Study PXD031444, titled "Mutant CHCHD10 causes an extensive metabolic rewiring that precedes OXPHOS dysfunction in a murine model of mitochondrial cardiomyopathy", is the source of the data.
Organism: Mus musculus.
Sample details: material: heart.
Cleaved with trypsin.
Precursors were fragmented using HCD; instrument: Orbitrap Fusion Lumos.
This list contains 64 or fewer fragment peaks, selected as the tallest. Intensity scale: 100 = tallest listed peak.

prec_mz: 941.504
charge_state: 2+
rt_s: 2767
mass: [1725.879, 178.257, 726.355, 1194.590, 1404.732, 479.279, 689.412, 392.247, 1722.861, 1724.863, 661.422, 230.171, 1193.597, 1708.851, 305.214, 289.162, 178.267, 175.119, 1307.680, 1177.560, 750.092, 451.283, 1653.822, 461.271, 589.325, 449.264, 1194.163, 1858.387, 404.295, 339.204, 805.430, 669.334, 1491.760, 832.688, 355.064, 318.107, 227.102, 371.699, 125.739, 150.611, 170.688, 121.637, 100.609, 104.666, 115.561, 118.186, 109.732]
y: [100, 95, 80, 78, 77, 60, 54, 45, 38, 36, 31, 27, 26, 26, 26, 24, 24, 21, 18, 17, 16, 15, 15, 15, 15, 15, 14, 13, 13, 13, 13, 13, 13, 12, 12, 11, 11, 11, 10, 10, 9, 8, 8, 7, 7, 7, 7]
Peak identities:
| m/z | ion |
|---|---|
| 175.119 | y1+ +R |
| 289.162 | y3+ +GG |
| 669.334 | y7+ |
| 726.355 | y8+ +G |
| 1193.597 | y12+ |
| 392.247 | b1+ +(tmtpro)-S |
| 479.279 | b2+ +S |
| 689.412 | b4+ +PL |
| 461.271 | b2-H2O+ |
| 451.283 | a2+ |
| 661.422 | a4+ |
| 339.204 | internal PLQ |
| 305.214 | intact tag |
Interpretation: (tmtpro)-SSPLPLQEGPGPEGGR [90%]
Elemental formula: C75[13C]7H133N21[15N]2O27
Calculated mass: 1880.9917 Da
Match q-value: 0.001
Taxon: Mus musculus